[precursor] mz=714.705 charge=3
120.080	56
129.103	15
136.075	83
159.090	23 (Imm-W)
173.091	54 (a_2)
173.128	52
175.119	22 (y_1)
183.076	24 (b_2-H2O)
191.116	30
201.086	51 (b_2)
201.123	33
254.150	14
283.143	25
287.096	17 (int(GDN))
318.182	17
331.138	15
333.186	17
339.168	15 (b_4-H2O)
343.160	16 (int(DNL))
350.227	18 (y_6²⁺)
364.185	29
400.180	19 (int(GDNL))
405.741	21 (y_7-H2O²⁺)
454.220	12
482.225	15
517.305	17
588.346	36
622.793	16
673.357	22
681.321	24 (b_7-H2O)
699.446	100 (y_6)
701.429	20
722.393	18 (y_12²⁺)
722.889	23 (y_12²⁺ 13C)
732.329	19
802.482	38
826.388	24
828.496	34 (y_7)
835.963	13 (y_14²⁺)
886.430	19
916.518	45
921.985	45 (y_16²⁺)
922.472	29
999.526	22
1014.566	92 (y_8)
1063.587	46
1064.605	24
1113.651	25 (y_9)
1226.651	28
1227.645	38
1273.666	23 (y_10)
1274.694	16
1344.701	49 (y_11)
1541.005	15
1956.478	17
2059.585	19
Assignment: EAVGDNLVAC[Carbamidomethyl]VWEPSIVKR (secure, 99%)
Modifications: carbamidomethylation on C10
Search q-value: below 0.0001
Measured neutral mass: 2141.093 Da

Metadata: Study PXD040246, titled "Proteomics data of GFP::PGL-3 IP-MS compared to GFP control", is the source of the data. Biological source: Caenorhabditis elegans. Sample conditions: material: embryos; treatment: heat stress (26 °C); extract: GFP-Trap immunoprecipitation. Proteolytic enzyme: trypsin. The mass spectrometer used was Orbitrap Exploris 480, with HCD as the fragmentation method.